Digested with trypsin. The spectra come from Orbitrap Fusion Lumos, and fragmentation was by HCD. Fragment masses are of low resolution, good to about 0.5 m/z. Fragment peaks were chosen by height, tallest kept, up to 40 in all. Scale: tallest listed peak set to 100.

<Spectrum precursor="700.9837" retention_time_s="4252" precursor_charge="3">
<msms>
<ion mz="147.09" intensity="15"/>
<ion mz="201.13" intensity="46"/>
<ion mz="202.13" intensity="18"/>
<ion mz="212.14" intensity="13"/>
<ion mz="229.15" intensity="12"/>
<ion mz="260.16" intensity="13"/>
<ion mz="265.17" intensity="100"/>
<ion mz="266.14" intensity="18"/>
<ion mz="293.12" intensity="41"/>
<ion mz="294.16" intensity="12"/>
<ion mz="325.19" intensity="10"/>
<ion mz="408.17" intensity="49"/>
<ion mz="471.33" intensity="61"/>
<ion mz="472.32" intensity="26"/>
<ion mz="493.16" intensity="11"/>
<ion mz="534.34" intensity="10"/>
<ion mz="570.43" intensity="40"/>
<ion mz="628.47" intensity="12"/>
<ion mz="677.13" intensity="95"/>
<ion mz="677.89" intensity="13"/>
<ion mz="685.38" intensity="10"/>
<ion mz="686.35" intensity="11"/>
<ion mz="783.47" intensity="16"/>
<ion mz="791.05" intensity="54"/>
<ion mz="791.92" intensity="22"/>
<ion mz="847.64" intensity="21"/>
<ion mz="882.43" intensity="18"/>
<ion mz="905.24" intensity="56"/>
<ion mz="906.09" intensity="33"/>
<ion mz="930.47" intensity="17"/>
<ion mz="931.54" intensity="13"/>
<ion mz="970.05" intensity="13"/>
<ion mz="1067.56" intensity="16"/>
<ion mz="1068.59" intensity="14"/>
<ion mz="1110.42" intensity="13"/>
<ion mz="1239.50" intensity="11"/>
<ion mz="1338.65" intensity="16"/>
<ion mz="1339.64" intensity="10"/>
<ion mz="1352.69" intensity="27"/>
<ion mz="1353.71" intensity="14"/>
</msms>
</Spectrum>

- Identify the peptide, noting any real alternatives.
  YEDIC[+125.0477]PSTHNMDVPNIK, 99%

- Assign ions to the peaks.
  147.09 y1, 260.16 y2, 265.17 a2, 293.12 b2, 408.17 b3, 471.33 y4, 472.32 y4 iso1, 534.34 y9²⁺, 570.43 y5, 628.47 y11²⁺, 677.13 y12²⁺, 685.38 y6, 791.05 y13²⁺, 847.64 y14²⁺, 905.24 y15²⁺, 930.47 y8, 1067.56 y9, 1068.59 y9 iso1, 1352.69 y12, 1353.71 y12 iso1